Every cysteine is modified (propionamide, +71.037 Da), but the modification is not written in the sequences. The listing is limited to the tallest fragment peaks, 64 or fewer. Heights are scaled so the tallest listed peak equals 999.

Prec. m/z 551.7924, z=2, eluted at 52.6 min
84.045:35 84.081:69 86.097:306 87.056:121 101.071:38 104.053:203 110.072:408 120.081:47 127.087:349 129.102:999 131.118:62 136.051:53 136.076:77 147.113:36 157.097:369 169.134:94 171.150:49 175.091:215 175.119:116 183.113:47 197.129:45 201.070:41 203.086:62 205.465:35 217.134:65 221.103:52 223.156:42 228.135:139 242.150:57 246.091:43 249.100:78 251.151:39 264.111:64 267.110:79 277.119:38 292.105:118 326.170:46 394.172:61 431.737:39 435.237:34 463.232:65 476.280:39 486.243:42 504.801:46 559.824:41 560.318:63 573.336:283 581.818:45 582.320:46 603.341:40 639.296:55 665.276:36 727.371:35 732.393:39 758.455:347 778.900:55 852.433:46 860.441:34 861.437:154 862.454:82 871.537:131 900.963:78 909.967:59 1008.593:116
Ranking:
1. LQEEVESLR 90%
Calculated mass: 1101.5666 Da
Share of listed intensity explained: 12%
Cleavages seen: 4 of 8
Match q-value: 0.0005
Species: Homo sapiens
Neutral mass: 1101.570 Da
Identified fragments: [(175.119, "y1"), (603.341, "y5"), (732.393, "y6"), (861.437, "y7"), (242.150, "b2"), (486.243, "y8-H2O^2"), (84.045, "immonium E-H2O"), (86.097, "immonium L/I"), (101.071, "immonium Q")]

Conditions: In terms of species, the sample is from Homo sapiens. Digestion was done with trypsin. MS2 spectra: HCD, acquired on Q Exactive HF.